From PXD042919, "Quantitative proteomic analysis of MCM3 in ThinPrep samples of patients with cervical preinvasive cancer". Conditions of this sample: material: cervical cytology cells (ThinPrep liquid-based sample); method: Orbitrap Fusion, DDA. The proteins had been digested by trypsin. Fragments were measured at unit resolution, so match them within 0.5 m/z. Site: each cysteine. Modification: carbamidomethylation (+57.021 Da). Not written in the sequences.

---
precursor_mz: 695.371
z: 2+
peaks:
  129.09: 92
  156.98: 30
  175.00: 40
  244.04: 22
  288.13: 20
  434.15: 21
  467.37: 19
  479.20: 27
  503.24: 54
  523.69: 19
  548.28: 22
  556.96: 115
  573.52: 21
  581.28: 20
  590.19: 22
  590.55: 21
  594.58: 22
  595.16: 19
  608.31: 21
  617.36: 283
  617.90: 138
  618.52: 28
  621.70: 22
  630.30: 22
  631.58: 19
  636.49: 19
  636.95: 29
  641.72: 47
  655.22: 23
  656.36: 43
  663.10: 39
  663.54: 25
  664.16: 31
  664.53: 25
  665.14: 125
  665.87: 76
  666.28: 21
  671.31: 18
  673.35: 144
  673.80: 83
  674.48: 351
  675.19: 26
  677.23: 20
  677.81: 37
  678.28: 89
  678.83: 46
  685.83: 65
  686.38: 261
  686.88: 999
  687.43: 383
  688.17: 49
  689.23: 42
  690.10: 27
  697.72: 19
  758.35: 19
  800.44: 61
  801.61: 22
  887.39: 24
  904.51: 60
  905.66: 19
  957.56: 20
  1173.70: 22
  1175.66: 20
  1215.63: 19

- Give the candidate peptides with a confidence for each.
  1. YNRRPAETNLR: 99%

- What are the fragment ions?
  - 156.98: y1-H2O
- 175.00: y1
- 288.13: y2
- 434.15: b3
- 503.24: y4
- 556.96: y9^2+
- 590.19: b4
- 686.38: prec-H2O^2+
- 687.43: b5
- 758.35: b6
- 800.44: y7
- 801.61: y7 13C
- 887.39: b7
- 1215.63: b10